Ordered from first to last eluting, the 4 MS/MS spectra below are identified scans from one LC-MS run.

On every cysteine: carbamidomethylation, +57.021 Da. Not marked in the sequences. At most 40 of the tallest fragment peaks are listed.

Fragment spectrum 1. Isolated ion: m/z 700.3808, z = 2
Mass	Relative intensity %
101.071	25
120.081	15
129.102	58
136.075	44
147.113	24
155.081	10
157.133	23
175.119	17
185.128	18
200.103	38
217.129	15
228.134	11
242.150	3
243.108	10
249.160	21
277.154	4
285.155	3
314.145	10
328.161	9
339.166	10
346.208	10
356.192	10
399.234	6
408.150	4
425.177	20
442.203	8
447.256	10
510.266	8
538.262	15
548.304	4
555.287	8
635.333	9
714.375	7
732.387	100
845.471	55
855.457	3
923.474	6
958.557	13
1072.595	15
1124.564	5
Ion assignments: a2 (101.071) | y1-H2O (129.102) | y1 (147.113) | b3 (200.103) | internal NI (228.134) | internal QN (243.108) | internal AQN (314.145) | b4 (328.161) | internal QNI (356.192) | b5-NH3 (425.177) | b5 (442.203) | b6-NH3 (538.262) | b6 (555.287) | y7 (635.333) | y8-H2O (714.375) | y8 (732.387) | y9 (845.471) | y10 (958.557) | y11 (1072.595)
Ranked matches:
1. GAAQNIIPASTGATK: near certain
Backbone bonds with an ion: 7 of 14 | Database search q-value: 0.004 | Order not fixed by the main ion series: G1-A3, A9-T14

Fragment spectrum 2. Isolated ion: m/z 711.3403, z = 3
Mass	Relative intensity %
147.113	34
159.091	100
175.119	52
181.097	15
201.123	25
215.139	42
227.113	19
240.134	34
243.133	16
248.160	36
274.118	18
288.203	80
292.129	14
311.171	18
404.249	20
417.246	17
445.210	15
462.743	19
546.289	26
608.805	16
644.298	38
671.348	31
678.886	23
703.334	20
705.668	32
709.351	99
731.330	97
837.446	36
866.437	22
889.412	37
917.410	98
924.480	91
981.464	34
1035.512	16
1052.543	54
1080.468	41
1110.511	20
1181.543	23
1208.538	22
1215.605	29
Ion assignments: W immonium (159.091) | y1 (175.119) | internal EL-CO (215.139) | b2-NH3 (227.113) | internal EL (243.133) | internal SW (274.118) | y2 (288.203) | internal YQ (292.129) | y3 (417.246) | y7++ (462.743) | y4 (546.289) | b6 (644.298) | b12-H2O++ (703.334) | precursor-NH3+++ (705.668) | y5 (709.351) | b7 (731.330) | y6 (837.446) | a8 (889.412) | b8 (917.410) | y7 (924.480) | y8-NH3 (1035.512) | y8 (1052.543) | b9 (1080.468) | b10 (1208.538) | y9 (1215.605)
Ranked matches:
1. SRAEAESWYQSKYEELR: near certain
Backbone bonds with an ion: 11 of 16 | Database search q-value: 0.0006 | Order not fixed by the main ion series: S1-E6

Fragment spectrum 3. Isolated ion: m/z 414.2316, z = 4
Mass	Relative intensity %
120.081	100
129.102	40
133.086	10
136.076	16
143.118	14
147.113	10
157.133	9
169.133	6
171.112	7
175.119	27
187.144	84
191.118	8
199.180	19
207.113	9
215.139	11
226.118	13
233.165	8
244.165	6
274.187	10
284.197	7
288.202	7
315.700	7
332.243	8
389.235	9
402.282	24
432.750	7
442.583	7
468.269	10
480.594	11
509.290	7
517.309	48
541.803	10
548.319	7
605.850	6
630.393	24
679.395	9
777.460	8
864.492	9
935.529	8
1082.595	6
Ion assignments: F immonium (120.081) | y1 (175.119) | a2 (187.144) | b2 (215.139) | y2 (274.187) | y5++ (315.700) | y6++ (389.235) | y3 (402.282) | y7++ (432.750) | y11+++ (442.583) | y8++ (468.269) | y12+++ (480.594) | y4 (517.309) | y9++ (541.803) | y10++ (605.850) | y5 (630.393) | y6 (777.460) | y7 (864.492) | y8 (935.529) | y9 (1082.595)
Ranked matches:
1. TLNDKFASFIDKVR: near certain
Backbone bonds with an ion: 12 of 13 | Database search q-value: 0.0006 | Order not fixed by the main ion series: T1-L2

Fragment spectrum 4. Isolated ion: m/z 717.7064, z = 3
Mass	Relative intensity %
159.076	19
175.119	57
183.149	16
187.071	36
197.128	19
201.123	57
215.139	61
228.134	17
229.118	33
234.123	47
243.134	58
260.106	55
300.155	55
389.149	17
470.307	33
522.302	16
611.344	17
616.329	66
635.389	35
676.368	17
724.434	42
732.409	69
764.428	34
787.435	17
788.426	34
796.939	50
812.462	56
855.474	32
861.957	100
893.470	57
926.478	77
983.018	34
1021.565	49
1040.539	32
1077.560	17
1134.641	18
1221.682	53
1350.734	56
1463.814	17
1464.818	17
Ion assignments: a2 (159.076) | y1 (175.119) | b2 (187.071) | internal SL (201.123) | internal LE-CO (215.139) | internal DL (229.118) | internal LE (243.134) | internal MQ (260.106) | b3 (300.155) | internal EMQ (389.149) | y4 (522.302) | y10++ (611.344) | y5 (635.389) | y12++ (732.409) | y6 (764.428) | y13-H2O++ (787.435) | y14++ (861.957) | y7 (893.470) | y15++ (926.478) | y16++ (983.018) | y8 (1021.565) | y17++ (1040.539) | y9 (1134.641) | y10 (1221.682) | y11 (1350.734) | y12 (1463.814) | y12 isotope (1464.818)
Ranked matches:
1. ADLEMQIESLKEELAYLR: near certain
Backbone bonds with an ion: 14 of 17 | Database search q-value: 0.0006 | Order not fixed by the main ion series: M5-Q6, A15-L17

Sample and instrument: The sample under study is from Capra hircus. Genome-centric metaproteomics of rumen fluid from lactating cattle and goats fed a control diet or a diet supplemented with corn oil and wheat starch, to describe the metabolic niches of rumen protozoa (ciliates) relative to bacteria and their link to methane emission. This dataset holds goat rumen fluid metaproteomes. Sample details: material: rumen fluid. Proteins were proteolysed with trypsin. Acquisition was done on Q Exactive HF.